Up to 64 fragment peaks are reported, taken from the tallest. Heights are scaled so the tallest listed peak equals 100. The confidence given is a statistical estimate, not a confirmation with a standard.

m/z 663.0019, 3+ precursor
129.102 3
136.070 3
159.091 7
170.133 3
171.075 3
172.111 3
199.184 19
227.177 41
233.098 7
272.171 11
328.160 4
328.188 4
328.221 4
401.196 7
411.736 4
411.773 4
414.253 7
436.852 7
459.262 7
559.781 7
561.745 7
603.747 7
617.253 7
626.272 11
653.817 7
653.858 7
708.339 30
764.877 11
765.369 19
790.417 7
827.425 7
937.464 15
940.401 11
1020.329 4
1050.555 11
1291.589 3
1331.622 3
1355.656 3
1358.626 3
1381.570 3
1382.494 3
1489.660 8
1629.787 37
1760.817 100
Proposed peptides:
* ILMTITNQAEDREAEPR (confidence 90%)
Molecular formula: C82H139N25O30S | Calculated monoisotopic mass: 1985.9840 Da | Precursor error: -0.1 ppm | Share of listed intensity explained: 58% | Residues whose order the peaks leave open: T6-E15, P16-R17
Labelled peaks:
199.184 a2
227.177 b2
233.098 internal-MT
272.171 y2
459.262 b4
708.339 y12++
764.877 y13++
937.464 y16++
1629.787 y14
1760.817 y15

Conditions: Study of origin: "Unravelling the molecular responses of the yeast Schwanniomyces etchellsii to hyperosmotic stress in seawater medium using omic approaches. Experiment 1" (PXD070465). The sample: organism: Schwanniomyces etchellsii; strain: CECT 11406; material: yeast cells. For digestion, trypsin was used. The spectra were recorded on TripleTOF 6600+.